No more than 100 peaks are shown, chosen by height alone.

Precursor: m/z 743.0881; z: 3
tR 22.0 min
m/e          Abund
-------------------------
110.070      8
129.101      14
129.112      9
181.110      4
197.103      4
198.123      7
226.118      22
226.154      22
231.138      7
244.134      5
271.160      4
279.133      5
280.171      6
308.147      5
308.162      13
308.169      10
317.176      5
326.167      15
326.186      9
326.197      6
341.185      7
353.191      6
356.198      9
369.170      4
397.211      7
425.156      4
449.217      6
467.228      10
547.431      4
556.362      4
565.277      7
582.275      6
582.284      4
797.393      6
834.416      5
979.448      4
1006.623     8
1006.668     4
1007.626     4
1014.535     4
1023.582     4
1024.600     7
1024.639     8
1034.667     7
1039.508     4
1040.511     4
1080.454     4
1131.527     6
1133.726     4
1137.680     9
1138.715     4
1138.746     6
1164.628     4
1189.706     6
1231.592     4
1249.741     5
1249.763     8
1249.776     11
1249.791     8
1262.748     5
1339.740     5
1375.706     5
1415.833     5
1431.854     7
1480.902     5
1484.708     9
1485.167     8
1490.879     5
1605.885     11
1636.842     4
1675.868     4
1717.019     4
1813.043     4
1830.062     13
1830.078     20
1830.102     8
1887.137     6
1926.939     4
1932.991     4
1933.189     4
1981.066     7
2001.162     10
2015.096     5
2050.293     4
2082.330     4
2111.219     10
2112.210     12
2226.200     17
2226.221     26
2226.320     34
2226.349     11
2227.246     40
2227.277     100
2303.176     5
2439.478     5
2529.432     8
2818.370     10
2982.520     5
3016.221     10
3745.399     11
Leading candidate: [Gln->pyro-Glu]-QTLAPKGVNVRIAVSKPSGPQP (0.90)
PTMs: cyclisation to pyroglutamate on the N-terminus
Chemical formula: C99H167N29O29
Calculated monoisotopic mass: 2226.2485 Da
Mass error: -2.7 ppm
Share of listed intensity explained: 22%
Bonds covered: 9 of 21
Measured neutral mass: 2226.242 Da
Residues the ladder does not order: Q1-T2, P5-K6, G7-V14, S15-K16, P17-S18, Q21-P22
Ions assigned: {"129.112": "Imm-R", "226.118": "y2-H2O", "244.134": "y2", "308.162": "b3-H2O", "326.167": "b3", "341.185": "y3", "397.211": "b4", "467.228": "y5-H2O", "565.277": "y6-NH3", "582.284": "y6", "797.393": "y8", "1431.854": "y14-H2O", "1605.885": "y16", "1813.043": "b18-NH3", "1830.062": "b18", "1887.137": "b19", "2015.096": "y20", "2227.246": "prec"}

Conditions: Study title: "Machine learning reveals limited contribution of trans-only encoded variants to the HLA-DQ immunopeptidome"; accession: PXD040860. Species: Homo sapiens. Experimental condition: run type: fraction series; strain: IHW09100; material: HLA-homozygous B lymphoblastoid cells; medium: RPMI with 15% fetal bovine serum and sodium pyruvate; extract: HLA-DQ-bound peptides (SPVL3 antibody affinity eluate); fraction: RP-HPLC fraction 21. Keep in mind that nobody digested this sample with a protease before measuring it. The instrument was TripleTOF 5600.